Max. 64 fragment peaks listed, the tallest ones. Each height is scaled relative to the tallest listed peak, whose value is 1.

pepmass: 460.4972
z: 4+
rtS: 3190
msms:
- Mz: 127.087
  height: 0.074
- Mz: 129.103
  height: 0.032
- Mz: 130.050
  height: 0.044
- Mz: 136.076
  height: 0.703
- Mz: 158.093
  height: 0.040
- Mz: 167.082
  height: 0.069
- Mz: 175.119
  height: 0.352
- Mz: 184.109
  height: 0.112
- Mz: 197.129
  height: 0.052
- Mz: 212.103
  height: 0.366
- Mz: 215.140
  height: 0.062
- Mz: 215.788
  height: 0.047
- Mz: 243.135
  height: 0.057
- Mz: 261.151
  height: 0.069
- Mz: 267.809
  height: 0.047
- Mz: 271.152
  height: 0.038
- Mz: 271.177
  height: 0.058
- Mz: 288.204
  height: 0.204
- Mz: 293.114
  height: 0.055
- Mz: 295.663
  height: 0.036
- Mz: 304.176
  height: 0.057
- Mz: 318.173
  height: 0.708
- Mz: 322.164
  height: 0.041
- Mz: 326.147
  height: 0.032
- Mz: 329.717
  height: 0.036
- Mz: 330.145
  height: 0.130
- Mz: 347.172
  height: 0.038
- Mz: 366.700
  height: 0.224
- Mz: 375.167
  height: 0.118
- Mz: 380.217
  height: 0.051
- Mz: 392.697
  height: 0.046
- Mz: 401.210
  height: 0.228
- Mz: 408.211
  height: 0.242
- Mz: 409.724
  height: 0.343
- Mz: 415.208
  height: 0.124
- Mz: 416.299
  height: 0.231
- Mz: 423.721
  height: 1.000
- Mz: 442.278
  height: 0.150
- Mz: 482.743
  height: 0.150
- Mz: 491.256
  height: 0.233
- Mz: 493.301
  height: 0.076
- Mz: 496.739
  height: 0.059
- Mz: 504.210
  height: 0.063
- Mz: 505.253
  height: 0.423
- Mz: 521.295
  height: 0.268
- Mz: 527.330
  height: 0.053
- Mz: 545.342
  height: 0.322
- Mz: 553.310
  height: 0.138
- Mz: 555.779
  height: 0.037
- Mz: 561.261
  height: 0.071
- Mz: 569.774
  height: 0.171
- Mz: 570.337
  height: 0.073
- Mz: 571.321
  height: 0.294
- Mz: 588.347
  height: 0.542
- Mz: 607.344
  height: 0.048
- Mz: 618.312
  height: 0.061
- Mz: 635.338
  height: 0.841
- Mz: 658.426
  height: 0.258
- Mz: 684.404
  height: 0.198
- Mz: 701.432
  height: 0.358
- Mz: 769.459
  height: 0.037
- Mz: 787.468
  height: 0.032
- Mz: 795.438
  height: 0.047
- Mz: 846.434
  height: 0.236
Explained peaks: y1 +R at 175.12, y2 +L at 288.20, y4 +EK[Carbamyl] at 588.35, y5 +L at 701.43, b2 +RN at 271.15, b3 +H at 408.21, b4 +L at 521.30, b4^2 at 261.15, b5 +N at 635.34, b5^2 at 318.17, b6^2 +P at 366.70, b7 +N at 846.43, b7^2 at 423.72, b8^2 +Y at 505.25, b9^2 +E at 569.77, y1-NH3 at 158.09, y2-NH3 at 271.18, y3-NH3 at 442.28, y4-H2O at 570.34, y4-NH3 at 571.32, y5-NH3 at 684.40, b5-NH3 at 618.31, b7-NH3^2 at 415.21, b8-NH3^2 at 496.74, b9-NH3^2 at 561.26, a3 at 380.22, a4 at 493.30, a5 at 607.34, NP-CO internal at 184.11, NP internal at 212.10, EL-CO internal at 215.14, EL internal at 243.14, YE internal at 293.11, NPN internal at 326.15, PNY internal at 375.17, PNYE internal at 504.21, immonium Y at 136.08
Top hit: RNHLNPNYELEK[Carbamyl]LR
Probability: 90%
Modified residues: carbamylation on K12
Elemental formula: C79H127N27O24
Error: +2.7 ppm
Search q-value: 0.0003
Observed mass: 1837.960 Da
Order not fixed by the main ion series: R1-N2, E11-K12

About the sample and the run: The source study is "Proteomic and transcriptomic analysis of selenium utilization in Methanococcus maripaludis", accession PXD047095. The sample derives from Methanococcus maripaludis. Protease used: trypsin. Acquisition: HCD on Q Exactive.